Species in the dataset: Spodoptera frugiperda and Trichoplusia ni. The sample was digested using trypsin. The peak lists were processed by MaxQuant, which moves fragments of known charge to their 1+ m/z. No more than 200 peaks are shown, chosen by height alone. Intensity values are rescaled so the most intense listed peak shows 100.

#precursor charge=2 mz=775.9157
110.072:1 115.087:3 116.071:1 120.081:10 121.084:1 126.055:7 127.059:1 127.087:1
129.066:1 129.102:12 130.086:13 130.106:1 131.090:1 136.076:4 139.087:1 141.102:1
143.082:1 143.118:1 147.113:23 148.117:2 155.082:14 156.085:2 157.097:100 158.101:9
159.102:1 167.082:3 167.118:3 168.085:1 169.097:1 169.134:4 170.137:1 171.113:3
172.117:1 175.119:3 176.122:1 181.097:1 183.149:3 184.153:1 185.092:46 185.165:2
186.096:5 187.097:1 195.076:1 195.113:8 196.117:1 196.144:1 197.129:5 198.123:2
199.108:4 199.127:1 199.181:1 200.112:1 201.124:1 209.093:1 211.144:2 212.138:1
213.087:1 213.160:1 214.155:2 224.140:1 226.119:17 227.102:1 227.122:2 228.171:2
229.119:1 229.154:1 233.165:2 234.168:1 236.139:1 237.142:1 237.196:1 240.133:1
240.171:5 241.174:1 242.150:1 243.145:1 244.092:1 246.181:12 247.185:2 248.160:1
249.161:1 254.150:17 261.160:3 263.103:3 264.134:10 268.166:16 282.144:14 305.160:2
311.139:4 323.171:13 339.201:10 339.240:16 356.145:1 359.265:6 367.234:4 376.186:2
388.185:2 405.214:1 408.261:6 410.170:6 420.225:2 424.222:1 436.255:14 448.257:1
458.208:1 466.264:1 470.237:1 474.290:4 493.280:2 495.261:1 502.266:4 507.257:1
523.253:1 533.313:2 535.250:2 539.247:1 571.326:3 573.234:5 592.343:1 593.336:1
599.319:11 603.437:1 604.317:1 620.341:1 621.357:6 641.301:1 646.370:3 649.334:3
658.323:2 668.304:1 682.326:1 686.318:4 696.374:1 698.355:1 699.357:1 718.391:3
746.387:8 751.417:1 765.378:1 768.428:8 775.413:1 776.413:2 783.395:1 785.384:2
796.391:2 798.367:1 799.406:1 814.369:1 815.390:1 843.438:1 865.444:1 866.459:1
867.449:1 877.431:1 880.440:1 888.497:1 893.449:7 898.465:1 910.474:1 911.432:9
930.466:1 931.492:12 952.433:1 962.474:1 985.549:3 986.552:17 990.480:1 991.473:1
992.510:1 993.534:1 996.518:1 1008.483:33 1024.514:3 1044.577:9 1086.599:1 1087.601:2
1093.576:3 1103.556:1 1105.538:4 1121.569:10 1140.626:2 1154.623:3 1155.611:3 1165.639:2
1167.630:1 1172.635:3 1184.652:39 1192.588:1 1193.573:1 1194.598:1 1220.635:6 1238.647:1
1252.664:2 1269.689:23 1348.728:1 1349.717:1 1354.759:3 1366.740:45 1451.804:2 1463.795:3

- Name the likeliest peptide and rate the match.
  - SPPPQIYFFDIVK, probability 99%

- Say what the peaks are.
  120.081: immonium F; 121.084: immonium F isotope; 129.102: y1-H2O; 130.086: y1-NH3; 130.106: y1-H2O isotope; 131.090: y1-NH3 isotope; 136.076: immonium Y; 147.113: y1; 148.117: y1 isotope; 157.097: a2; 158.101: a2 isotope; 159.102: a2 2nd isotope; 167.082: b2-H2O; 167.118: int. PP-CO; 168.085: b2-H2O isotope; 185.092: b2; 185.165: int. IV-CO; 186.096: b2 isotope; 187.097: b2 2nd isotope; 195.113: int. PP; 196.117: int. PP isotope; 198.123: int. PQ-CO; 199.127: int. PQ-CO isotope; 201.124: int. DI-CO; 213.160: int. IV; 214.155: int. QI-CO; 226.119: int. PQ; 227.122: int. PQ isotope; 228.171: y2-H2O; 229.119: int. DI; 229.154: y2-NH3; 242.150: int. QI; 246.181: y2; 247.185: y2 isotope; 254.150: a3; 263.103: int. FD; 264.134: b3-H2O; 282.144: b3; 311.139: int. YF; 323.171: int. PPQ; 339.201: int. PQI; 359.265: y3; 376.186: int. FDI; 405.214: int. QIY; 410.170: int. FFD; 420.225: int. PPPQ; 424.222: int. IYF; 436.255: int. PPQI; 458.208: int. YFF; 474.290: y4; 502.266: int. PQIY; 507.257: b5; 523.253: int. FFDI; 573.234: int. YFFD; 592.343: a6; 599.319: int. PPQIY; 620.341: b6; 621.357: y5; 649.334: int. PQIYF; 696.374: int. PPPQIY; 746.387: int. PPQIYF; 768.428: y6; 930.466: b8; 931.492: y7; 1044.577: y8; 1154.623: y9-H2O; 1155.611: y9-NH3; 1172.635: y9; 1252.664: y10-NH3; 1269.689: y10; 1348.728: y11-H2O; 1349.717: y11-NH3; 1366.740: y11; 1463.795: y12

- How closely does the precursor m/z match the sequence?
  The calculated value is m/z 775.9163, and the resulting error is -0.8 ppm.